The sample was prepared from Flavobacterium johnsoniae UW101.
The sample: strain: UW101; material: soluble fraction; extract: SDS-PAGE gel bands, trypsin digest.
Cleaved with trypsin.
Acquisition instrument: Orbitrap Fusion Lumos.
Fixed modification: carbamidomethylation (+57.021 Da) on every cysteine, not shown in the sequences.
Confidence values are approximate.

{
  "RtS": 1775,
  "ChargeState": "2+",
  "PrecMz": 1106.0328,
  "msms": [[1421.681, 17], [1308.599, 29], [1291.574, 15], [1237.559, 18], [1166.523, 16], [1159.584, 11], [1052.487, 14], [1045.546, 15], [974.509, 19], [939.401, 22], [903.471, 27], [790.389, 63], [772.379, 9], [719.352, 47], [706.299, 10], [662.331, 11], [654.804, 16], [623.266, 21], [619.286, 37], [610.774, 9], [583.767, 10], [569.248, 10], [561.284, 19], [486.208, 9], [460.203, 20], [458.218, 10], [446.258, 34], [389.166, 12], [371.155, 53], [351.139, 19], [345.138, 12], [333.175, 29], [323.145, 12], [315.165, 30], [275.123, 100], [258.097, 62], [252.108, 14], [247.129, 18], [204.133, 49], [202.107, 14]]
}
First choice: HHNAYTTNLNAAIAGTDLEGK [99%]
Mods: none
Monoisotopic mass: 2210.0716 Da
Error: -9.3 ppm
Share of listed intensity explained: 88%
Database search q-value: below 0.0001
Source protein: Superoxide dismutase (Fjoh_1129, A5FKV6)
Residues: 31-51
Order taken from the database: T6-N8, G20-K21
Annotation: 204.133 is y2; 247.129 is a2; 252.108 is internal-HN; 275.123 is b2; 315.165 is y3-H2O; 323.145 is internal-HNA; 333.175 is y3; 345.138 is internal-AGTD; 371.155 is b3-H2O; 389.166 is b3; 446.258 is y4; 460.203 is b4; 486.208 is internal-HNAY; 561.284 is y5; 583.767 is b10 2+; 610.774 is b11-NH3 2+; 619.286 is b11 2+; 623.266 is b5; 654.804 is b12 2+; 662.331 is y6; 706.299 is b6-H2O; 719.352 is y7; 772.379 is y8-H2O; 790.389 is y8; 903.471 is y9; 939.401 is b8; 974.509 is y10; 1045.546 is y11; 1052.487 is b9; 1159.584 is y12; 1166.523 is b10; 1237.559 is b11; 1291.574 is b12-NH3; 1308.599 is b12; 1421.681 is b13